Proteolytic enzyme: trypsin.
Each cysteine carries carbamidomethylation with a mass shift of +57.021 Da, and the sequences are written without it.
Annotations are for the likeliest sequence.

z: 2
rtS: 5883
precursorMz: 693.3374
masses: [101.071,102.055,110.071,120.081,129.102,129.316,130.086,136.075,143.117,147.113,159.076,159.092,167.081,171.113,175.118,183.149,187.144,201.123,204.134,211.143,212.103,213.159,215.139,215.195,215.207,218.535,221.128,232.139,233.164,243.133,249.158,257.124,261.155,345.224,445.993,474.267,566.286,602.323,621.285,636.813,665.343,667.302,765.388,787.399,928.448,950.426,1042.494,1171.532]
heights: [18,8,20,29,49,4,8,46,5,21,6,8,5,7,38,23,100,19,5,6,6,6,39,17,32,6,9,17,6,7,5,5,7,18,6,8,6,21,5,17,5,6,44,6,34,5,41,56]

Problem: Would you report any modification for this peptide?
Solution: No modification to report.

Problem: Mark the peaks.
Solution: {"y1 +R": 175.118, "y2 +G": 232.139, "y3 +I": 345.224, "y4 +E": 474.267, "y5 +Q": 602.323, "y6 +Y": 765.388, "y7 +Y": 928.448, "y8 +N": 1042.494, "y9 +E": 1171.532, "b2 +TL": 215.139, "b5 +ENY": 621.285, "a2": 187.144, "IG-CO internal": 143.117, "IG internal": 171.113, "LE internal": 243.133, "imm Q": 101.071, "imm E": 102.055, "imm Y": 136.075}

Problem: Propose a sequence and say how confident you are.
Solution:
1. TLENYYQEIGR, confident, 99%